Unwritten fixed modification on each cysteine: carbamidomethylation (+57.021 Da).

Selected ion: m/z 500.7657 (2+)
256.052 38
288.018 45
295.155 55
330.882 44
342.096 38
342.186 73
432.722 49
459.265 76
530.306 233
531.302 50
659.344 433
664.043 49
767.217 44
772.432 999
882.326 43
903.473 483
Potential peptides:
1) PMLEAQGVR, firm, 99%
Mods: none
Backbone bonds with an ion: 5 of 8
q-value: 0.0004
Measured neutral mass: 999.517 Da
Order not shown by the fragments: Q6-R9
Assigned peaks: b3 (342.186); y4 (459.265); y5 (530.306); y6 (659.344); y7 (772.432); y8 (903.473)

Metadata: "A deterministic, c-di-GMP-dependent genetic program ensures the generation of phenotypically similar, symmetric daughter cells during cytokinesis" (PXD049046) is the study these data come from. The sample originates from Myxococcus xanthus. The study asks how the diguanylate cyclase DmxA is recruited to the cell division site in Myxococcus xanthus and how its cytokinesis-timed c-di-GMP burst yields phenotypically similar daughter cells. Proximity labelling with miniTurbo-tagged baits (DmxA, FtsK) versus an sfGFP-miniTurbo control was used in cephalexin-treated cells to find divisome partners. The sample: material: cells; treatment: biotin 100 µM and cephalexin 35 µg/ml; time: 4 h; medium: 1% CTT liquid medium; extract: streptavidin enrichment of biotinylated proteins, on-bead tryptic digest. The digestion used trypsin. For these measurements the instrument was Orbitrap Exploris 480 and fragmentation was done by HCD.